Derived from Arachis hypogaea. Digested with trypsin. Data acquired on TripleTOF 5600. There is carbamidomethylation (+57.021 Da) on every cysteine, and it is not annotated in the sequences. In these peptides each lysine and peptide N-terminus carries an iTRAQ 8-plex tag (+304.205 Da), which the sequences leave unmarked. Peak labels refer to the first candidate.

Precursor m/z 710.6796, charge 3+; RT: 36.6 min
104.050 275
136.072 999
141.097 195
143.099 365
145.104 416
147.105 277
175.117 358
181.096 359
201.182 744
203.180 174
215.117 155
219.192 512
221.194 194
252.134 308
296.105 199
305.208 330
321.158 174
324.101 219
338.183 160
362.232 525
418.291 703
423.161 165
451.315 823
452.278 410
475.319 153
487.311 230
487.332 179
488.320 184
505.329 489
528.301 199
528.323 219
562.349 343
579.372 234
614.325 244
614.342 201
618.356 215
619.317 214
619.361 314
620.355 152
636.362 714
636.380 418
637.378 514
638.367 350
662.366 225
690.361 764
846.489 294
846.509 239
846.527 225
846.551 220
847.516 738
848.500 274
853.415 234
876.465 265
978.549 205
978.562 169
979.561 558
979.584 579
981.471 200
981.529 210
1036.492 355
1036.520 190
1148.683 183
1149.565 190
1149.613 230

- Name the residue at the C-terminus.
  R, that is, arginine.

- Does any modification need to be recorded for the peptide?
  None to report.

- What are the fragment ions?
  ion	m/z
y1 +R	175.12
y2 +Y	338.18
y4 +YL	614.33
y6 +YV	876.47
y7 +C	1036.49
y8 +I	1149.57
b1 +G	362.23
b3 +PC	619.32
b4 +A	690.36
b5 +Y	853.42
b6 +Q	981.47
y2-NH3	321.16

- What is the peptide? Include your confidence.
  GPCAYQICYVYLYR
Assignment confidence: firm
Runners-up: none found

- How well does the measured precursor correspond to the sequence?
  m/z (calc) = 710.6866; error = -9.9 ppm.

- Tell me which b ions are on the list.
  b1, b3, b4, b5 and b6.

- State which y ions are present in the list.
  y1, y2, y4, y6, y7 and y8.